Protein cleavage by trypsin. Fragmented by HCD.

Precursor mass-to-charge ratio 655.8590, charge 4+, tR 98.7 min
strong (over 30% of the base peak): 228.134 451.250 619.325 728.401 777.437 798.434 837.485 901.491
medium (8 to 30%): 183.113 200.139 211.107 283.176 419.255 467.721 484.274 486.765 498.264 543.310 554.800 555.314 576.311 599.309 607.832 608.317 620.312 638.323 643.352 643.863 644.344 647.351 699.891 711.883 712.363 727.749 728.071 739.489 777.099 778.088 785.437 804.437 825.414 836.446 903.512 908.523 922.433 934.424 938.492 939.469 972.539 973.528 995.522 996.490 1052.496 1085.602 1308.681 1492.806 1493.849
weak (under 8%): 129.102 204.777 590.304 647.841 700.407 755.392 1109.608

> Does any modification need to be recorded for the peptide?
Yes, this peptide has oxidation on M23.

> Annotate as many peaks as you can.
619.325  y5
804.437  y7
901.491  y8
451.250  y8++
972.539  y9
486.765  y9++
1085.602  y10
543.310  y10++
607.832  y11++
643.352  y12++
699.891  y13++
728.401  y14++
727.749  y20+++
798.434  y22+++
836.446  y23+++
228.134  b2
599.309  y11-NH3++
211.107  b2-NH3
922.433  b8-NH3
200.139  a2
283.176  int PGK

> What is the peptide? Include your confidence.
INPDDRIDILGLAELAPGKPVTM[+15.9949]R (0.99)

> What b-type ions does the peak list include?
b2.

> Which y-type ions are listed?
y5, y7, y8, y9, y10, y11, y12, y13, y14, y20, y22 and y23.